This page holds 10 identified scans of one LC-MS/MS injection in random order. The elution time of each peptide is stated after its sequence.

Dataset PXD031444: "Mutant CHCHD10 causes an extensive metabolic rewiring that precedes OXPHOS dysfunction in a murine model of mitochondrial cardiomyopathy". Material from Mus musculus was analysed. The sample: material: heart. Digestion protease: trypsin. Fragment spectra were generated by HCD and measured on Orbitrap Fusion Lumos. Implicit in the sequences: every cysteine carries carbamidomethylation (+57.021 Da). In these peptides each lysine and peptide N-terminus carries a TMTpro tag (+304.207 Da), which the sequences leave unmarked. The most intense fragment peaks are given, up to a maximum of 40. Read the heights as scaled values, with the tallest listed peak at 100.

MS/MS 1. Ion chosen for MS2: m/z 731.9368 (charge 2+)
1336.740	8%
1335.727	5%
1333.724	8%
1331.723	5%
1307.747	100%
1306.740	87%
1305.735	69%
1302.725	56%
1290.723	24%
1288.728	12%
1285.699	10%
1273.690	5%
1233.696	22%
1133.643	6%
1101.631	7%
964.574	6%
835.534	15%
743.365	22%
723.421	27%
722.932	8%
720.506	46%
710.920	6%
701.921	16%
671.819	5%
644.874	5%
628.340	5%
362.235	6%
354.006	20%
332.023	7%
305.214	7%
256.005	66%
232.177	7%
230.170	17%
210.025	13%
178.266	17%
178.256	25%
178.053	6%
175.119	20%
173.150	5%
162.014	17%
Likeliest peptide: GHEDKIR (confidence 99%)
Peak assignments: y1 (175.119); cleaved tag (305.214); b1 (362.235); b3 (628.340); b6++ (644.874); y3 (720.506); precursor-H2O++ (722.932); precursor-NH3++ (723.421); b4 (743.365); y4 (835.534); y5 (964.574); y6 (1101.631)
RT (min): 11.8

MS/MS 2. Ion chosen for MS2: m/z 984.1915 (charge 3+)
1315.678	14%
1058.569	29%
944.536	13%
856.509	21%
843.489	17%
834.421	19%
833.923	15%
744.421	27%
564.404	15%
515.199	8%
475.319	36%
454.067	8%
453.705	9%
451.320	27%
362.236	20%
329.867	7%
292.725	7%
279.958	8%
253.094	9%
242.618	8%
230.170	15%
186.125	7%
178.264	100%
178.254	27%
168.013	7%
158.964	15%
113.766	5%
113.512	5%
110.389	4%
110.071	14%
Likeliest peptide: GLPGDVTNQEVHDLLSDYELK (confidence 99%)
Peak assignments: imm H (110.071); int HD (253.094); b1 (362.236); y1 (451.320); b2 (475.319); y2 (564.404); b5 (744.421); b13++ (833.923); b13++ 13C (834.421); b6 (843.489); y4 (856.509); b7 (944.536); b8 (1058.569); b10 (1315.678)
RT (min): 94.2

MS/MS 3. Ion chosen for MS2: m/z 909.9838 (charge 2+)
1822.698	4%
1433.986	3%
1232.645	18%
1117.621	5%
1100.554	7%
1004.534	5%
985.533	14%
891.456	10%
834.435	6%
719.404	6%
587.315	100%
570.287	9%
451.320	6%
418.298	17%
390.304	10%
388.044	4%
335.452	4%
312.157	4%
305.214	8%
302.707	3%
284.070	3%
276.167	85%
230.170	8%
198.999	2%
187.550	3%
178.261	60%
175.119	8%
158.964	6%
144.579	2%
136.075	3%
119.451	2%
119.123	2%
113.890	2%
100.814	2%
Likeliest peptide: LWDDGIIDPVDTR (confidence 99%)
Peak assignments: y1 (175.119); y2 (276.167); cleaved tag (305.214); int DPV (312.157); a1 (390.304); b1 (418.298); y5-NH3 (570.287); y5 (587.315); b3 (719.404); b4 (834.435); b5 (891.456); y9 (985.533); b6 (1004.534); y10 (1100.554); b7 (1117.621); b8 (1232.645)
RT (min): 82.8

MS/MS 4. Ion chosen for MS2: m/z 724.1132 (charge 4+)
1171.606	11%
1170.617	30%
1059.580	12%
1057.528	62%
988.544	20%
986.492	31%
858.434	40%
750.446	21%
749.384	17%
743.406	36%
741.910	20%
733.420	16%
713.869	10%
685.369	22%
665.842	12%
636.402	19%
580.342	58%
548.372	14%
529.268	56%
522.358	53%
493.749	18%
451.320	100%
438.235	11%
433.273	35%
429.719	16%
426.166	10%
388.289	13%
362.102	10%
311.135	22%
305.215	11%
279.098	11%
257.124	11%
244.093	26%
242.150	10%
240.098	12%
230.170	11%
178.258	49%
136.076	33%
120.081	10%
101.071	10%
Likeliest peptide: QFYDQALQQAVMDDDANNAK (confidence 99%)
Peak assignments: imm Q (101.071); imm F (120.081); imm Y (136.076); int LQ (242.150); int DQ (244.093); int QQ (257.124); int YD (279.098); cleaved tag (305.215); int MDD (362.102); int FYD (426.166); b1 (433.273); y1 (451.320); y2 (522.358); b2 (580.342); y3 (636.402); y4-NH3 (733.420); b3 (743.406); y4 (750.446); b4 (858.434); b5 (986.492); b6 (1057.528); b7 (1170.617)
RT (min): 74.7

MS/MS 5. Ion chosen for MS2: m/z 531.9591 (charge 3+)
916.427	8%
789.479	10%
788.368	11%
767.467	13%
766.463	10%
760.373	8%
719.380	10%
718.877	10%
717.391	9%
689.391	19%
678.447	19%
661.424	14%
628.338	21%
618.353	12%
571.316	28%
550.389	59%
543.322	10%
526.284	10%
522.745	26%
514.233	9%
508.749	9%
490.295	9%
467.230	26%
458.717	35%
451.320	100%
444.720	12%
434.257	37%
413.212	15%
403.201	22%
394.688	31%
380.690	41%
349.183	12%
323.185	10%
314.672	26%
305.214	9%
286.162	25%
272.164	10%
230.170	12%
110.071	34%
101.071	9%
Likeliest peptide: EHGCQQVK (confidence 99%)
Peak assignments: imm Q (101.071); imm H (110.071); b2++ (286.162); cleaved tag (305.214); b3++ (314.672); b4++ (394.688); b1 (434.257); y1 (451.320); b5++ (458.717); b6-NH3++ (514.233); b6++ (522.745); precursor-NH3+++ (526.284); a2 (543.322); y2 (550.389); b2 (571.316); b3 (628.338); y3-NH3 (661.424); y3 (678.447); a4 (760.373); b4 (788.368); y4-NH3 (789.479); b5 (916.427)
RT (min): 12.4

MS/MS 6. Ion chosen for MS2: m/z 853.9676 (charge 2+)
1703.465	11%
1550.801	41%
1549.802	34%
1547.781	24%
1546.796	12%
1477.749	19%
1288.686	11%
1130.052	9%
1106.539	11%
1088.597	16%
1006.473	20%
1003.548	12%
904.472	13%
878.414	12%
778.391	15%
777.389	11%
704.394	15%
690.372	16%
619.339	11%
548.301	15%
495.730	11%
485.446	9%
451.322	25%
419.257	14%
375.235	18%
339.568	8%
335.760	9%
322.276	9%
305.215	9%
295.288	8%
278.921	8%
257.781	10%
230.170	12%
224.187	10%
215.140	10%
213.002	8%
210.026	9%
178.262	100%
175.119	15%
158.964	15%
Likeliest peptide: NAEALAELSESLR (confidence 98%)
Peak assignments: y1 (175.119); cleaved tag (305.215); y3 (375.235); b1 (419.257); b3 (619.339); b4 (690.372); y6 (704.394); y8 (904.472); b7 (1003.548); y10 (1088.597); y12 (1288.686)
RT (min): 77.2

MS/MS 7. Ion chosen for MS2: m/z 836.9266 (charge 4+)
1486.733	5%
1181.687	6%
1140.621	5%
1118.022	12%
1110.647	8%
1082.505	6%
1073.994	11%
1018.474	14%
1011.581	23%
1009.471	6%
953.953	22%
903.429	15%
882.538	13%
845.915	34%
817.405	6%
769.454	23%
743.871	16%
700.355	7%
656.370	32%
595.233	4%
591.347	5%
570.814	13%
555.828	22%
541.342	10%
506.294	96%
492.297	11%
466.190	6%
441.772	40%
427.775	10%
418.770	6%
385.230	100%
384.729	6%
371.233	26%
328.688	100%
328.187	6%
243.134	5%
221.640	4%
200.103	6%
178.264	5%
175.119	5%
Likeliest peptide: HVDLLEVAQETDGFSGSDLKEMCR (confidence 99%)
Peak assignments: y1 (175.119); int AQ (200.103); b1++ (221.640); int LE (243.134); int VDL (328.187); b3++ (328.688); b4++ (385.230); b5++ (441.772); y3 (466.190); b6++ (506.294); b2 (541.342); b7++ (555.828); y6++ (570.814); b8++ (591.347); y4 (595.233); b3 (656.370); y9++ (700.355); y10++ (743.871); b4 (769.454); y11++ (817.405); y12++ (845.915); b5 (882.538); y13++ (903.429); y14++ (953.953); y15-H2O++ (1009.471); b6 (1011.581); y15++ (1018.474); y16-NH3++ (1073.994); y16++ (1082.505); b7 (1110.647); y17++ (1118.022); y6 (1140.621); b8 (1181.687); y10 (1486.733)
RT (min): 79.8

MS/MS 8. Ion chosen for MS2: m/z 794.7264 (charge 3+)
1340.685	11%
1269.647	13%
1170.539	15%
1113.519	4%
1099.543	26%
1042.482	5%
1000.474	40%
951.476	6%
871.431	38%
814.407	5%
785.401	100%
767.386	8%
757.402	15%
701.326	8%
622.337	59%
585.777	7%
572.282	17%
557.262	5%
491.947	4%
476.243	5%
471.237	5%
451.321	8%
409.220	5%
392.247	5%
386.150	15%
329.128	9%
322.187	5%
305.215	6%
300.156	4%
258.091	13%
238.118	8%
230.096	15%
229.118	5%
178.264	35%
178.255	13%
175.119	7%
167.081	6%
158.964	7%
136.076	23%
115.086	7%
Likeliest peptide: STEYPCAGLVEGLEYSFR (confidence 99%)
Peak assignments: imm Y (136.076); y1 (175.119); int VE (229.118); int PC-CO (230.096); int PC (258.091); int EGL (300.156); cleaved tag (305.215); y2 (322.187); int PCA (329.128); int PCAG (386.150); b1 (392.247); y3 (409.220); y4 (572.282); b3 (622.337); y5 (701.326); a4 (757.402); b4-H2O (767.386); b4 (785.401); y6 (814.407); y7 (871.431); y8 (1000.474); b6 (1042.482); y9 (1099.543); b7 (1113.519); b8 (1170.539); y11 (1269.647); y12 (1340.685)
RT (min): 94.1

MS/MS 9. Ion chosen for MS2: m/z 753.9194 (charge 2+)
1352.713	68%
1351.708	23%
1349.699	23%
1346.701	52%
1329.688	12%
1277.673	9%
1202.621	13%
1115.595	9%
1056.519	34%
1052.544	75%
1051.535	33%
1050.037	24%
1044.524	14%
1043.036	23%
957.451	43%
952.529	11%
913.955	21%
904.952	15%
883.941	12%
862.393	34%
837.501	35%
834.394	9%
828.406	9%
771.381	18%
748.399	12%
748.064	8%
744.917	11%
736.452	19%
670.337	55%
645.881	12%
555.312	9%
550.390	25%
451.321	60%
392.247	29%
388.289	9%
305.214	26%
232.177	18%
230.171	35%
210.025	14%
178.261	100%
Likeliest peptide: SYDTGEVK (confidence 99%)
Peak assignments: cleaved tag (305.214); b1 (392.247); y1 (451.321); y2 (550.390); b2 (555.312); b3 (670.337); y4 (736.452); precursor-H2O++ (744.917); b4 (771.381); b5 (828.406); y5 (837.501); y6 (952.529); b6 (957.451); b7 (1056.519); y7 (1115.595)
RT (min): 28.8

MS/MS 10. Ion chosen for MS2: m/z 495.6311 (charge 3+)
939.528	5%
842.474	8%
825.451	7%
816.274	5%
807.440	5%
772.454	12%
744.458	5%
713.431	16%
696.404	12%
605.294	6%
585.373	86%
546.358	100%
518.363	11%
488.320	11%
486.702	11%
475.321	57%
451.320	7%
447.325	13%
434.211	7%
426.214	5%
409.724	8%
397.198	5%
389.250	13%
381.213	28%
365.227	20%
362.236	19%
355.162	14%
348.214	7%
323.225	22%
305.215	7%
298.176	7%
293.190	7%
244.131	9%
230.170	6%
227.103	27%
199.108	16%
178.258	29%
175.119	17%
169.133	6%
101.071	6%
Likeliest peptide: GLAPEQPVTLR (confidence 99%)
Peak assignments: imm Q (101.071); y1 (175.119); int PE-CO (199.108); int PE (227.103); y5++ (293.190); int PVT (298.176); cleaved tag (305.215); y6-H2O++ (348.214); int PEQ (355.162); b1 (362.236); y3 (389.250); a2 (447.325); b2 (475.321); y4 (488.320); a3 (518.363); b3 (546.358); y5 (585.373); y6-NH3 (696.404); y6 (713.431); a5 (744.458); b5 (772.454); y7-NH3 (825.451); y7 (842.474); y8 (939.528)
RT (min): 47.5